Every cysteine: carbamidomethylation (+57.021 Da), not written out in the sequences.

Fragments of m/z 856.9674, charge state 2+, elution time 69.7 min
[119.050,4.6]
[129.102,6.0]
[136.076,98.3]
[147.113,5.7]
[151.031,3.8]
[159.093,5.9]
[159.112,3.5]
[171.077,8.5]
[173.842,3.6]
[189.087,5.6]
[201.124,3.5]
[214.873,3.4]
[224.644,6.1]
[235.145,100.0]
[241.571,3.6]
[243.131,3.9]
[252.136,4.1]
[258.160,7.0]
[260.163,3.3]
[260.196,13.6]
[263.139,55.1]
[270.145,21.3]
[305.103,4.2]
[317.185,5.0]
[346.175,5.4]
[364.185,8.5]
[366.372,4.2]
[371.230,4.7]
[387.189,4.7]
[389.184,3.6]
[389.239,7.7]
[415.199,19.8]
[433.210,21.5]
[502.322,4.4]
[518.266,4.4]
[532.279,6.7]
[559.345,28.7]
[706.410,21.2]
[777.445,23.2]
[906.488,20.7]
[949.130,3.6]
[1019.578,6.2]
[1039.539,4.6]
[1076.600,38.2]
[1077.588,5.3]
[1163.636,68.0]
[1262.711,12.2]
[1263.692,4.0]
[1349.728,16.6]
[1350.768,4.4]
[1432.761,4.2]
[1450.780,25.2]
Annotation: 147.113 (y1 +K), 260.196 (y2 +L), 389.239 (y3 +E), 502.322 (y4 +L), 559.345 (y5 +G), 706.410 (y6 +F), 777.445 (y7 +A), 906.488 (y8 +E), 1019.578 (y9 +L), 1076.600 (y10 +G), 1163.636 (y11 +S), 1262.711 (y12 +V), 1349.728 (y13 +S), 1450.780 (y14 +T), 263.139 (b2 +YV), 364.185 (b3 +T), 129.102 (y1-18), 371.230 (y3-18), 1432.761 (y14-18), 346.175 (b3-18), 433.210 (b4-18), 532.279 (b5-18), 235.145 (a2), 171.077 (int TS-18), 189.087 (int TS), 201.124 (int VT), 243.131 (int LE), 387.189 (int SGLE), 136.076 (imm Y)
Candidates, best first:
1. YVTSVSGLEAFGLELK (90%)
Theoretical neutral mass: 1711.9033 Da | Cleavages seen: 14 of 15 | Organism: Sordaria macrospora | Neutral mass: 1711.920 Da | Residues the ladder does not order: Y1-V2

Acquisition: Species of origin: Sordaria macrospora. Conditions of this sample: genotype: wild type; medium: SWG medium. Proteins were subjected to digestion with trypsin. Which instrument and fragmentation? Q Exactive HF and HCD.